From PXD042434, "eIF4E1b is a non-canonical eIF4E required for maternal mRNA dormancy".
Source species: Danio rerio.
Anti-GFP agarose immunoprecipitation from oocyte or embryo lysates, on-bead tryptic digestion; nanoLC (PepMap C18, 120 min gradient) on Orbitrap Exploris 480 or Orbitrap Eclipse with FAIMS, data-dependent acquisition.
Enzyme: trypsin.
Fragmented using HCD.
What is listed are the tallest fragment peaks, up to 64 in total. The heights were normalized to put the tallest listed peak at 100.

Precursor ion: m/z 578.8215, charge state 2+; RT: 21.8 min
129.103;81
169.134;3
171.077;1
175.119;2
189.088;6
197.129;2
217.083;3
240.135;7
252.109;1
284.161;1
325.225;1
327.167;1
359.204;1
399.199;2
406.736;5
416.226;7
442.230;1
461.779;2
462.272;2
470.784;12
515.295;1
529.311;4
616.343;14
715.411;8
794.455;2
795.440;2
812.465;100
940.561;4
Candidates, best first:
- SEKPVSLGPSR (0.99)
Modifications: none; Intensity explained: 67%; Cleavages seen: 8 of 10; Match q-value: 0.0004; Source protein: Eukaryotic translation initiation factor 4 gamma 3 isoform X1 (eif4g3a, A0A8M3BDQ6); Taxon: Danio rerio; Order not shown by the fragments: S1-E2, P9-S10
Peaks accounted for:
* 812.465 = y(8)
* 616.343 = y(6)
* 470.784 = y(9)^2
* 715.411 = y(7)
* 416.226 = y(4)
* 189.088 = a(2)
* 406.736 = y(8)^2
* 940.561 = y(9)
* 529.311 = y(5)
* 217.083 = b(2)
* 169.134 = internal PV-CO
* 795.440 = y(8)-NH3
* 462.272 = y(9)-NH3^2
* 197.129 = internal PV
* 794.455 = y(8)-H2O
* 399.199 = y(4)-NH3
* 175.119 = y(1)
* 461.779 = y(9)-H2O^2
* 359.204 = y(3)
* 327.167 = b(3)-H2O
* 325.225 = internal KPV
* 442.230 = b(4)
* 284.161 = internal PVS